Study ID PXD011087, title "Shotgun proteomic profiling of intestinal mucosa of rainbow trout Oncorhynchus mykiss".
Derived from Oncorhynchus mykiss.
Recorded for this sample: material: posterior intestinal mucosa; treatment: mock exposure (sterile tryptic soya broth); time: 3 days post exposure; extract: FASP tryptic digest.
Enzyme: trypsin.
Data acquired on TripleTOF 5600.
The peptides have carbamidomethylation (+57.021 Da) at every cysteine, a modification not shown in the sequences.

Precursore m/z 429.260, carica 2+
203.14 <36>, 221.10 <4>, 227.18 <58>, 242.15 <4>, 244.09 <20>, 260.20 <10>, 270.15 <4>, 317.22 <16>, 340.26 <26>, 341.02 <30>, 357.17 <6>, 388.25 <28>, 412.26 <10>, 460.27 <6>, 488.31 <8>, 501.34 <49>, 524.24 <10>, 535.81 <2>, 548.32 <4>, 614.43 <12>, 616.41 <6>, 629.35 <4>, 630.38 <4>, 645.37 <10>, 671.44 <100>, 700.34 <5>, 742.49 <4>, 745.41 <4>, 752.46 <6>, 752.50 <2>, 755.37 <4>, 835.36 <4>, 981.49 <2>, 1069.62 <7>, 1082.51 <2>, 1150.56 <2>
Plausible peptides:
- DAGLIAGLK: firm
Chemical formula: C38H68N10O12; Calculated mass: 856.5018 Da; Share of listed intensity explained: 60%; Bond coverage: 7 of 8; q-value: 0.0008; Stretches of unproven order: L8-K9
What each peak is: 671.44 [y7]; 227.18 [internal LI]; 501.34 [y5]; 388.25 [y4]; 244.09 [b3]; 317.22 [y3]; 614.43 [y6]; 260.20 [y2]; 357.17 [b4]; 242.15 [internal AGL]; 742.49 [y8]